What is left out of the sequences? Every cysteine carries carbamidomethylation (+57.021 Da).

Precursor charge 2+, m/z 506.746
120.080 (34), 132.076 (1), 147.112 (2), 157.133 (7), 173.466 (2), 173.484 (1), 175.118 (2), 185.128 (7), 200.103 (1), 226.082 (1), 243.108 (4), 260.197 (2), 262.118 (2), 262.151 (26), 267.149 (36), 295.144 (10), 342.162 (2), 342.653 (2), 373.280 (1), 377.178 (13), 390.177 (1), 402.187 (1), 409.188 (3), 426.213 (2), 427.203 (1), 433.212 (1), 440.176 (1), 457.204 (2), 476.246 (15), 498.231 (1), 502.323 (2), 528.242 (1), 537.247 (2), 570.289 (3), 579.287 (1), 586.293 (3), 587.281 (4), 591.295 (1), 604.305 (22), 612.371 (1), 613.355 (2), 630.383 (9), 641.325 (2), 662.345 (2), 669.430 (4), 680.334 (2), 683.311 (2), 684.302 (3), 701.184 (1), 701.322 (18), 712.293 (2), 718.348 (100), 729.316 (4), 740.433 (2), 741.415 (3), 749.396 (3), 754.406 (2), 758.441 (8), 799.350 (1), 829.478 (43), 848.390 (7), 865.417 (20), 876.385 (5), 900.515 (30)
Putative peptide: FFNQVDSR
Est. probability: 0.99
Runners-up: none in contention
PTMs: none; Elemental formula: C45H65N13O14; Monoisotopic mass: 1011.4774 Da; Explained intensity: 65%; Backbone bonds with an ion: 7 of 7; Source protein: RNA polymerase II degradation factor 1 (def1, B6K1K5); Protein positions: 574-581
Fragment matches:
175.118 → y1
262.151 → y2
377.178 → y3
476.246 → y4
604.305 → y5
718.348 → y6
865.417 → y7
433.212 → y7++
295.144 → b2
409.188 → b3
537.247 → b4
586.293 → y5-H2O
587.281 → y5-NH3
701.322 → y6-NH3
848.390 → y7-NH3
267.149 → a2
498.231 → p-NH3++
243.108 → int NQ
262.118 → int FN
390.177 → int FNQ
457.204 → int NQVD
120.080 → Imm-F
Likely interfering peptide: IAAQQEILK (2+, m/z 507.30): y1 147.112, b2 185.128, y2 260.197, y3 373.280, y4 502.323, y5 630.383, b6 641.325, b7 754.406, y6 758.441, y7 829.478, y8 900.515

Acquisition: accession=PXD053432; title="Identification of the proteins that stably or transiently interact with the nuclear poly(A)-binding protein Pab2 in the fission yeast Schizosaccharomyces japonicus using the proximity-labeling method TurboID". The sample derives from Schizosaccharomyces japonicus. Cells lysed in RIPA buffer; biotinylated proteins captured on streptavidin beads, trypsin-digested, desalted on SOLAµ plates; label-free nanoLC-MS/MS (Easy-nLC 1200, 60-min C18 gradient) on Orbitrap Fusion; MaxQuant search. Sample conditions: material: vegetative cells; genotype: Pab2-TurboID fusion; treatment: bait: Pab2-TurboID proximity labeling; extract: streptavidin enrichment of biotinylated proteins. Digestion was done with trypsin. The mass spectrometer used was Orbitrap Fusion, with HCD as the fragmentation method.